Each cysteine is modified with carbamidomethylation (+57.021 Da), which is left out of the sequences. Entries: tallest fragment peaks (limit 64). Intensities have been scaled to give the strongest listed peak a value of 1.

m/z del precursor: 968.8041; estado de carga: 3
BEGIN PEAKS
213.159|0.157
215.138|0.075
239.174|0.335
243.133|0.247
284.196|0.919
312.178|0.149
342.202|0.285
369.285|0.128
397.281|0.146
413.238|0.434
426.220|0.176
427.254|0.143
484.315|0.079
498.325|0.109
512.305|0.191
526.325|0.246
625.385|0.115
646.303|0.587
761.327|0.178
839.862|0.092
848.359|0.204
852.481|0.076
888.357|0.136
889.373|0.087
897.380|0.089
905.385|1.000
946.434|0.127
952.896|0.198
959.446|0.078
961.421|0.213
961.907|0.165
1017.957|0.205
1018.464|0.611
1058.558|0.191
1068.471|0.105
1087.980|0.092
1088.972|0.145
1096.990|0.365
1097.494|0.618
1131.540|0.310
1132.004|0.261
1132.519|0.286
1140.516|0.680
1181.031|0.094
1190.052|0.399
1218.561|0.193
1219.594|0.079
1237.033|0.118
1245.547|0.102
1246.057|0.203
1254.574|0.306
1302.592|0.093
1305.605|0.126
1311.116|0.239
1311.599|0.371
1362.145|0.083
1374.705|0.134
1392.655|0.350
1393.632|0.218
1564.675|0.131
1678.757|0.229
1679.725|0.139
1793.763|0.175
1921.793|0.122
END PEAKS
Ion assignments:
312.178  y2 +HR
426.220  y3 +N
646.303  y5 +GY
761.327  y6 +D
848.359  y7 +S
905.385  y8 +G
1018.464  y9 +L
1131.540  y10 +L
1305.605  y12 +SS
1392.655  y13 +S
1564.675  y15 +GD
1678.757  y16 +N
839.862  y16 2+
1793.763  y17 +D
897.380  y17 2+
1921.793  y18 +Q
961.421  y18 2+
1017.957  y19 2+ +I
1068.471  y20 2+ +T
1096.990  y21 2+ +G
1140.516  y22 2+ +S
1190.052  y23 2+ +V
1254.574  y24 2+ +E
1311.116  y25 2+ +L
284.196  b3 +IAV
397.281  b4 +L
526.325  b5 +E
625.385  b6 +V
888.357  y8-NH3
952.896  y18-NH3 2+
1087.980  y21-H2O 2+
1132.004  y22-NH3 2+
1181.031  y23-H2O 2+
1245.547  y24-H2O 2+
1246.057  y24-NH3 2+
1302.592  y25-NH3 2+
852.481  b9-H2O
369.285  a4
498.325  a5
213.159  internal VL
215.138  internal TI
243.133  internal LE
342.202  internal VLE
413.238  internal AVLE
1097.494  y21 2+ 13C
Suggested sequence: IAVLEVSGTIQDNGDSSSLLGSDGYNHR [0.99]
Modifications: none
Error: +0.3 ppm
Intensity explained: 79%
Cleavages seen: 21 of 27
Organism: Bacillus atrophaeus

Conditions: The sample material stems from Bacillus atrophaeus ATCC 9372. Recorded for this sample: strain: ATCC 9372; material: spores; extract: SDS-PAGE single band, trypsin digest. Digestion of the proteins employed trypsin. Recorded on Q Exactive HF.